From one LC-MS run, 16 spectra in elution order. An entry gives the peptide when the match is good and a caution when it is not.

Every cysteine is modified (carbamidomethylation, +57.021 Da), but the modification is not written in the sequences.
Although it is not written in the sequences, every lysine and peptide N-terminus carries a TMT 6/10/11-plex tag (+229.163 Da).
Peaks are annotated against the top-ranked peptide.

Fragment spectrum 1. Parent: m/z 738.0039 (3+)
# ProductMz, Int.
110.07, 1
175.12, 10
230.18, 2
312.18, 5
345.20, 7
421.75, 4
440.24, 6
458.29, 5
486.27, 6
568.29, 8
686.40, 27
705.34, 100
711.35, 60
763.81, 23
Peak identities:
175.12 → y1
312.18 → y2
440.24 → y3
568.29 → y4
345.20 → b1
458.29 → b2
686.40 → b4
421.75 → b5 2+
486.27 → b6 2+
763.81 → b9-H2O 2+
110.07 → immonium H
Best match: DILDREY[Phospho]Y[Phospho]SVQQHR as its M+1 isotope
Assignment confidence: toss-up
Other contenders: DILDREYY[Phospho]S[Phospho]VQQHR as its M+1 isotope - long shot; DILDREY[Phospho]YS[Phospho]VQQHR as its M+1 isotope - long shot
The peaks do not settle the modification site.

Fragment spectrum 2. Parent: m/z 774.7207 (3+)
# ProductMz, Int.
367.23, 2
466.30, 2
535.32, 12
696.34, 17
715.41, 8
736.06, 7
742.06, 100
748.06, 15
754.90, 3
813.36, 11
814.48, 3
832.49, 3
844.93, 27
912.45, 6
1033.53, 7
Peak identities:
813.36 → y6
696.34 → y11 2+
844.93 → y14 2+
466.30 → b2
754.90 → b11 2+
535.32 → b3-H3PO4
832.49 → b6-H3PO4
912.45 → b6-H2O
Best match: HVS[Phospho]PVTPPREVPIY[Phospho]ANR as its M+1 isotope
Assignment confidence: very likely
Other contenders: none
Calculated monoisotopic mass: 2320.1333 Da; Cleavages seen: 4 of 16; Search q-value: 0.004

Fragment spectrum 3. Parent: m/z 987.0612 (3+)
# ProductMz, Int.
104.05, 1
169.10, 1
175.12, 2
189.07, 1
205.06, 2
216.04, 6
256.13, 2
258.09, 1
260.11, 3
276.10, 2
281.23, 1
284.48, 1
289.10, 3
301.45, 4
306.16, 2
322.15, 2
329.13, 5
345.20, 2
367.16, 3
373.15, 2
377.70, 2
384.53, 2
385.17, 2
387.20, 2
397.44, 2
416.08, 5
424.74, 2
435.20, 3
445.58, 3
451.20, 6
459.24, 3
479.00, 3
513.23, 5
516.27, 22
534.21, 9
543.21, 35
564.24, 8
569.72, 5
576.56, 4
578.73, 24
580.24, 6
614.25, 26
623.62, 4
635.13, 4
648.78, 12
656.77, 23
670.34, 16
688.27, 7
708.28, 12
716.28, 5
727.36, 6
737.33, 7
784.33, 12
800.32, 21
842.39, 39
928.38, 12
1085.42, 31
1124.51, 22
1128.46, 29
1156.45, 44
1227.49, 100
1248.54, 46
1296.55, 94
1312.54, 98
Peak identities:
175.12 → y1
322.15 → y2
451.20 → y3
580.24 → y4
800.32 → y6
928.38 → y7
1312.54 → y11
656.77 → y11 2+
345.20 → b1
459.24 → b3
516.27 → b4
670.34 → b6
727.36 → b7
842.39 → b8
1085.42 → b9
1156.45 → b10
1227.49 → b11
387.20 → y3-CH4SO
1128.46 → a10
169.10 → int. PA
189.07 → int. MG
256.13 → int. PAS
258.09 → int. CP
260.11 → int. AMG
289.10 → int. GAC
329.13 → int. ACP
385.17 → int. PASE
416.08 → int. GDY[Phospho]
513.23 → int. PASEQ
104.05 → immonium M
216.04 → immonium Y(ph)
Best match: DGGGPGGDY[Phospho]AAMGACPASEQGYEEM[Oxidation]R as its M+1 isotope
Assignment confidence: very likely
Other contenders: none
Calculated monoisotopic mass: 2957.1506 Da; Cleavages seen: 16 of 25; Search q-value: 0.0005

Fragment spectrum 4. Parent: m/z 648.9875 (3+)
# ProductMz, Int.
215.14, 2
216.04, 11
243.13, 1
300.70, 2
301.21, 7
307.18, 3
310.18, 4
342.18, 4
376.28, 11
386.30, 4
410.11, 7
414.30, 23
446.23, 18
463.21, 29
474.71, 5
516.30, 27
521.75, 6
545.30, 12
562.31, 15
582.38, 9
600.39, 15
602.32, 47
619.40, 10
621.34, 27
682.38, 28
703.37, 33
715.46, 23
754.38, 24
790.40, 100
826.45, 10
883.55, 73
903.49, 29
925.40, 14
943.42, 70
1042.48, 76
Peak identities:
446.23 → y4
545.30 → y5
602.32 → y6
703.37 → y7
790.40 → y8
903.49 → y9
516.30 → b3
943.42 → b6
1042.48 → b7
342.18 → y3-NH3
682.38 → b5-H2O
925.40 → b6-H2O
216.04 → immonium Y(ph)
Best match: AQSPSY[Phospho]VISTGVSPSR
Assignment confidence: very likely
Other contenders: none
Calculated monoisotopic mass: 1943.9557 Da; Cleavages seen: 8 of 15

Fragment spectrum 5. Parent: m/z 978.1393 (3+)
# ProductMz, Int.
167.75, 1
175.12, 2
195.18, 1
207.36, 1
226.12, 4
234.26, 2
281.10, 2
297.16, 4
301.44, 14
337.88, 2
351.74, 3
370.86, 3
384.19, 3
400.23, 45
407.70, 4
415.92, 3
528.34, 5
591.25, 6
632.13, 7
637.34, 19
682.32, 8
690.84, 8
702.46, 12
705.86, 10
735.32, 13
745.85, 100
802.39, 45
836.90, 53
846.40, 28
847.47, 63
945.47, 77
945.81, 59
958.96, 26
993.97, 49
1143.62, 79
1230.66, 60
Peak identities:
175.12 → y1
400.23 → y4
735.32 → y7
945.47 → y9
702.46 → b2
351.74 → b2 2+
745.85 → b7 2+
802.39 → b8 2+
993.97 → b13 2+
637.34 → y7-H3PO4
847.47 → y9-H3PO4
1143.62 → y13-H3PO4
1230.66 → y14-H3PO4
836.90 → b9-H2O 2+
226.12 → int. PGA
297.16 → int. PGAA
Best match: KDCEY[Phospho]QQISPGAAPLPAS[Phospho]PGAR as its M+1 isotope
Assignment confidence: very likely
Other contenders: none
Calculated monoisotopic mass: 2930.3805 Da; Cleavages seen: 7 of 21; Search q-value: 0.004

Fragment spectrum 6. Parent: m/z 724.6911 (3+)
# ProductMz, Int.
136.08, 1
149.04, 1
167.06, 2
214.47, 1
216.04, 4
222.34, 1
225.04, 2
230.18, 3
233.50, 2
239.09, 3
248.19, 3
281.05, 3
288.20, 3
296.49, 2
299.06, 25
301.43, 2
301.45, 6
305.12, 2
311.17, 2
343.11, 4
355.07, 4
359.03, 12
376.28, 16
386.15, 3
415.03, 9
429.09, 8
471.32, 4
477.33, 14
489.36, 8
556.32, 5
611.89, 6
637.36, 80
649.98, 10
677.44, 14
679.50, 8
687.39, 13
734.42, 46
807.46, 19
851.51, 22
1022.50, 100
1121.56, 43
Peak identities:
376.28 → y1
477.33 → y2
637.36 → y3
807.46 → y5
471.32 → b2
687.39 → b4
1022.50 → b7
1121.56 → b8
343.11 → int. VY[Phospho]
136.08 → immonium Y
216.04 → immonium Y(ph)
Best match: IQESYGDVY[Phospho]GICTK as its M+1 isotope
Assignment confidence: near certain
Other contenders: none
Calculated monoisotopic mass: 2170.0423 Da; Cleavages seen: 8 of 13; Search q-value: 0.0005

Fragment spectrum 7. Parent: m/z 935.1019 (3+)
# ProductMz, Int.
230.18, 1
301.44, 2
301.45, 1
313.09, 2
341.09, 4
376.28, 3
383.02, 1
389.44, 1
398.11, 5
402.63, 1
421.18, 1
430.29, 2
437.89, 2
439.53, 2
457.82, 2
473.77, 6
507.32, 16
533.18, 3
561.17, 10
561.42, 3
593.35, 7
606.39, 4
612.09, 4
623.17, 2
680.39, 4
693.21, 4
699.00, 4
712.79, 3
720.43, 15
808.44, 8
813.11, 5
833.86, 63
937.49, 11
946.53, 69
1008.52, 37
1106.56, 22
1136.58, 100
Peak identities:
376.28 → y1
507.32 → y2
606.39 → y3
720.43 → y4
946.53 → y6
473.77 → y6 2+
1106.56 → y7
833.86 → y11 2+
430.29 → b2
593.35 → b3
680.39 → b4
808.44 → b5
937.49 → b6
1008.52 → b7
1136.58 → b8
313.09 → int. PY[Phospho]-CO
341.09 → int. PY[Phospho]
398.11 → int. PY[Phospho]G
561.17 → int. PY[Phospho]GY
Best match: TVYSQEAQPY[Phospho]GYCPENVMK as its M+1 isotope
Assignment confidence: likely
Other contenders: TVYSQEAQPYGY[Phospho]CPENVMK as its M+1 isotope - long shot
The peaks do not settle the modification site.

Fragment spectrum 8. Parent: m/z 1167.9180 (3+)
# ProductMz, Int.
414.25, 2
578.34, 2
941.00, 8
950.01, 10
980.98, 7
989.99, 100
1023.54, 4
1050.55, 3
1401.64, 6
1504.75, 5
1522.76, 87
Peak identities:
414.25 → y4
1401.64 → y13
989.99 → y18 2+
1023.54 → b9
1522.76 → b14
1050.55 → b19 2+
980.98 → y18-H2O 2+
1504.75 → b14-H2O
578.34 → int. PRPLN
Best match: TSLGSGFGSPSVTDPRPLNPSAY[Phospho]SSTTLPAAR as its M+1 isotope
Assignment confidence: long shot
Other contenders: TSLGSGFGSPSVTDPRPLNPSAYSS[Phospho]TTLPAAR as its M+1 isotope - long shot; TSLGSGFGSPSVTDPRPLNPSAYS[Phospho]STTLPAAR as its M+1 isotope - long shot; TSLGSGFGSPSVTDPRPLNPSAYSST[Phospho]TLPAAR as its M+1 isotope - long shot
The peaks do not settle the modification site.

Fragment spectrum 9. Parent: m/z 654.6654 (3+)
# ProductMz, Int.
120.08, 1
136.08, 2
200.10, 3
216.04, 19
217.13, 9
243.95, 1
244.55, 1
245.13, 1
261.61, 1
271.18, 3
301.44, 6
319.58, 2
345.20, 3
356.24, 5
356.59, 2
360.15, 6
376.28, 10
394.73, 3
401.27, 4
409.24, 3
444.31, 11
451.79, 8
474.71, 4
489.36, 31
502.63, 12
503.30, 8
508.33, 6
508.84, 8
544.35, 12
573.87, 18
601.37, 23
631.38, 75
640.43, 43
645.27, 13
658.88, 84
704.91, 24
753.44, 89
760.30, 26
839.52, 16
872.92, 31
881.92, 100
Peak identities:
645.27 → y4
760.30 → y5
444.31 → b2
640.43 → b4
839.52 → b6
136.08 → immonium Y
216.04 → immonium Y(ph)
Best match: TLPVAQAYQDNLY[Phospho]R as its M+1 isotope
Assignment confidence: likely
Other contenders: none

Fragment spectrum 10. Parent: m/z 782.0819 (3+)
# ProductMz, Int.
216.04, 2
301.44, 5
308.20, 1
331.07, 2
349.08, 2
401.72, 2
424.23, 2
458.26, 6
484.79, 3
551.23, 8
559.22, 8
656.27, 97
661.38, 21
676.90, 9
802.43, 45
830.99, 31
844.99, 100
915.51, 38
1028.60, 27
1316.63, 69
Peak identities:
349.08 → y2
559.22 → y4
656.27 → y5
1316.63 → y12
802.43 → b6
915.51 → b7
1028.60 → b8
676.90 → b11 2+
844.99 → b15 2+
331.07 → y2-H2O
308.20 → int. PPL
551.23 → int. PPLY[Phospho]
216.04 → immonium Y(ph)
Best match: VSSQGNLIPARPAPAPPLY[Phospho]S
Assignment confidence: very likely
Other contenders: none
Calculated monoisotopic mass: 2343.2191 Da; Cleavages seen: 7 of 19; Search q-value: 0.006; Specificity: one end was not made by the enzyme

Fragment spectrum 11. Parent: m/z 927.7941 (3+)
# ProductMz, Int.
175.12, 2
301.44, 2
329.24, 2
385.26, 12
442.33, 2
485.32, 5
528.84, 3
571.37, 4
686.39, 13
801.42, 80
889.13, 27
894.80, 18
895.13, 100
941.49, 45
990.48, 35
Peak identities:
175.12 → y1
385.26 → y3
485.32 → y7 2+
528.84 → y8 2+
990.48 → y15 2+
329.24 → b1
442.33 → b2
571.37 → b3
686.39 → b4
801.42 → b5
941.49 → y15-H3PO4 2+
894.80 → p-H3PO4 3+
895.13 → p-H3PO4 3+ 13C
Best match: VLEDDPEATY[Phospho]TT[Phospho]SGGKIPIR as its M+1 isotope
Assignment confidence: long shot
Other contenders: VLEDDPEAT[Phospho]Y[Phospho]TTSGGKIPIR as its M+1 isotope - long shot; VLEDDPEATY[Phospho]T[Phospho]TSGGKIPIR as its M+1 isotope - long shot; VLEDDPEATY[Phospho]TTS[Phospho]GGKIPIR as its M+1 isotope - long shot
The peaks do not settle the modification site.

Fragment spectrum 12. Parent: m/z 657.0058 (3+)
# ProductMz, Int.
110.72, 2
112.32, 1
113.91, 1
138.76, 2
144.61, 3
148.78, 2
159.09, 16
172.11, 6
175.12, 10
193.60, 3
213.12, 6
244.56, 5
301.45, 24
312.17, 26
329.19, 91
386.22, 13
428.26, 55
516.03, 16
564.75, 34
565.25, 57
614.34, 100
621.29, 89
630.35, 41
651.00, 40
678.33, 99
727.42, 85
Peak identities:
175.12 → y1
329.19 → y3
428.26 → y4
614.34 → y5
727.42 → y6
564.75 → b7 2+
621.29 → b8 2+
312.17 → y3-NH3
159.09 → immonium W
565.25 → b7 2+ 13C
Best match: ARPSEY[Phospho]DLLWVPGR as its M+1 isotope
Assignment confidence: very likely
Other contenders: none
Calculated monoisotopic mass: 1966.9869 Da; Cleavages seen: 6 of 13

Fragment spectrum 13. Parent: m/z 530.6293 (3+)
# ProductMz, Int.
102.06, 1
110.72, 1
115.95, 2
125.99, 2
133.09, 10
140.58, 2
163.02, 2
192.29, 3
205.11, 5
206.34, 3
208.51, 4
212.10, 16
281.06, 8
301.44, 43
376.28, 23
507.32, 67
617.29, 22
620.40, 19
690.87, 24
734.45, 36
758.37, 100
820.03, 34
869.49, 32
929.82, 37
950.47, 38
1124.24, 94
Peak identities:
376.28 → y1
507.32 → y2
620.40 → y3
734.45 → y4
758.37 → b4
617.29 → a3
212.10 → int. PN
Best match: YAT[Phospho]LPNIMK as its M+1 isotope
Assignment confidence: long shot
Other contenders: Y[Phospho]ATLPNIMK as its M+1 isotope - long shot
The peaks do not settle the modification site.

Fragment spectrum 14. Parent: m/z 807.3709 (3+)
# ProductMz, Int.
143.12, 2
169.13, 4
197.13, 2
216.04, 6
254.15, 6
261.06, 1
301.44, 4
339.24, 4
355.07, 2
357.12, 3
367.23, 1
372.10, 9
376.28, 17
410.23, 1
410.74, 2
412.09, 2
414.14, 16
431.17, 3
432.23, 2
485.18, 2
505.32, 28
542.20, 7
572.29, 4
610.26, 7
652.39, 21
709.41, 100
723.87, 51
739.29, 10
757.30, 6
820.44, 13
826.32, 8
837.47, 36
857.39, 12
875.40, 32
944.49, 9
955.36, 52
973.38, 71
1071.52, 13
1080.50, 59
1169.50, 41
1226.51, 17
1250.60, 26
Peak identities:
376.28 → y1
505.32 → y2
652.39 → y3
709.41 → y4
837.47 → y5
1080.50 → y6
1250.60 → y8
723.87 → y10 2+
432.23 → b2
757.30 → b5
973.38 → b7
1169.50 → b9
1226.51 → b10
820.44 → y5-NH3
410.23 → y5-H2O 2+
572.29 → b4-H3PO4
739.29 → b5-H2O
826.32 → b6-H2O
875.40 → b7-H3PO4
955.36 → b7-H2O
1071.52 → b9-H3PO4
169.13 → int. PV-CO
197.13 → int. PV
254.15 → int. PVG
357.12 → int. IY[Phospho]
367.23 → int. PVGI
372.10 → int. Y[Phospho]Q
414.14 → int. GIY[Phospho]
485.18 → int. IY[Phospho]Q
542.20 → int. GIY[Phospho]Q
610.26 → int. PVGIY[Phospho]
216.04 → immonium Y(ph)
410.74 → y5-H2O 2+ 13C
Best match: SDS[Phospho]ASSEPVGIY[Phospho]QGFEK as its M+1 isotope
Assignment confidence: very likely
Other contenders: SDSAS[Phospho]SEPVGIY[Phospho]QGFEK as its M+1 isotope - long shot
The peaks do not settle the modification site.
Calculated monoisotopic mass: 2418.0799 Da; Cleavages seen: 11 of 16; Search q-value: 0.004

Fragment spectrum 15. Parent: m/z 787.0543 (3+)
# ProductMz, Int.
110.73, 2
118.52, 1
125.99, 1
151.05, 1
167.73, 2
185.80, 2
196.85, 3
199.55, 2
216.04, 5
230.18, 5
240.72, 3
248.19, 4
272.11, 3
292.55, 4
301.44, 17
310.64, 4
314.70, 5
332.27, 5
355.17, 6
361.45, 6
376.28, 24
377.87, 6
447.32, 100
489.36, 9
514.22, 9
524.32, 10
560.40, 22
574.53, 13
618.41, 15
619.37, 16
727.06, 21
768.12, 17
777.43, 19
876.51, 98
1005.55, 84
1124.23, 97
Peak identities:
376.28 → y1
447.32 → y2
560.40 → y3
619.37 → b3
777.43 → b5
876.51 → b6
1005.55 → b7
216.04 → immonium Y(ph)
Best match: EIFTGVEY[Phospho]SSCDTIAK as its M+1 isotope
Assignment confidence: long shot
Other contenders: EIFTGVEYSS[Phospho]CDTIAK as its M+1 isotope - long shot; EIFTGVEYS[Phospho]SCDTIAK as its M+1 isotope - long shot; EIFTGVEYSSCDT[Phospho]IAK as its M+1 isotope - long shot
The peaks do not settle the modification site.

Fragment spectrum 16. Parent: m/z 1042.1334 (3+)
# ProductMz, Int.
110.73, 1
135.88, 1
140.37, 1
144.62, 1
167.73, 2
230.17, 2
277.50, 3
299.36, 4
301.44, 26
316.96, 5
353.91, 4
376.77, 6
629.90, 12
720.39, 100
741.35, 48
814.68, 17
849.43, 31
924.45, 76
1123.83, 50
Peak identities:
720.39 → y4
849.43 → y5
741.35 → y11 2+
924.45 → b6
230.17 → whole tag
Best match: MQAYSNPGY[Phospho]SSFPS[Phospho]PTGLEPSCK as its M+1 isotope
Assignment confidence: long shot
Other contenders: MQAYSNPGY[Phospho]SSFPSPT[Phospho]GLEPSCK as its M+1 isotope - long shot
The peaks do not settle the modification site.

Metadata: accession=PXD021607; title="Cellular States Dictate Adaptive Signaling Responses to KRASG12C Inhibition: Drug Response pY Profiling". Species: Homo sapiens. Sample conditions: material: KRAS G12C lung cancer cell lines; genotype: KRAS G12C; extract: phosphotyrosine peptide enrichment (anti-pY-1000 and IMAC). Protease for the digest: trypsin. The experiment used Q Exactive as its mass spectrometer.